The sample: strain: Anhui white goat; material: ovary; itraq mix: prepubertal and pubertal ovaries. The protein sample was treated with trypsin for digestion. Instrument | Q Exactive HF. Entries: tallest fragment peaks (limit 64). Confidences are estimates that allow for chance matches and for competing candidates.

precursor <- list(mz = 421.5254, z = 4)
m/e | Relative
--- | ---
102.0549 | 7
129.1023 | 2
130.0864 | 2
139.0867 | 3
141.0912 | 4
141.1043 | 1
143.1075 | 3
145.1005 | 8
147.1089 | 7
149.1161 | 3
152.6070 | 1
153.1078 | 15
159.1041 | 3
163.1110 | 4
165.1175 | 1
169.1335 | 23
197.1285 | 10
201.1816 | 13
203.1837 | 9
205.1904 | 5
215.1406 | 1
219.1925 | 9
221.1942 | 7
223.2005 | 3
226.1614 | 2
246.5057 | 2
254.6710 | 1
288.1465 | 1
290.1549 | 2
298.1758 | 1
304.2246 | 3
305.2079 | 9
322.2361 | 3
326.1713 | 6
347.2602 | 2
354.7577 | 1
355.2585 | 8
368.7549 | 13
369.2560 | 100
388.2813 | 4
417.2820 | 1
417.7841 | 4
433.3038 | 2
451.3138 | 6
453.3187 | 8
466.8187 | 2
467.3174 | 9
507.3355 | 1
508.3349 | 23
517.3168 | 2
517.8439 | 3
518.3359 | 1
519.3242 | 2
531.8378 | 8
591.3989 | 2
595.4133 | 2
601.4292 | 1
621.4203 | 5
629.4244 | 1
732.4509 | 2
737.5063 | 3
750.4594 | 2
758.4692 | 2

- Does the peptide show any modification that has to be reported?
  Yes, the peptide is modified: an iTRAQ 8-plex tag on the N-terminus, an iTRAQ 8-plex tag on K1 and an iTRAQ 8-plex tag on K7.

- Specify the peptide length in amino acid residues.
  Peptide length = 7 residues.

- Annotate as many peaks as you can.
  102.0549 = imm. E; 169.1335 = internal-PV-CO; 197.1285 = internal-PV; 226.1614 = y1^2; 254.6710 = y2^2; 305.2079 = whole tag; 369.2560 = b1^2; 417.7841 = b2^2; 433.3038 = y1-H2O; 451.3138 = y1; 467.3174 = b3^2; 508.3349 = y2; 531.8378 = b4^2; 621.4203 = y3; 732.4509 = y4-H2O; 737.5063 = b1; 750.4594 = y4

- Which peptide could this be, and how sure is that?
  {"[iTRAQ8plex]-K[iTRAQ8plex]PVELGK[iTRAQ8plex]": "confident"}

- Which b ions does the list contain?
  b1, b2, b3 and b4.

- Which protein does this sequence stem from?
  Aldose 1-epimerase (A0A8C2PND1), residues 240 to 246; number of other genes with the same peptide: 3.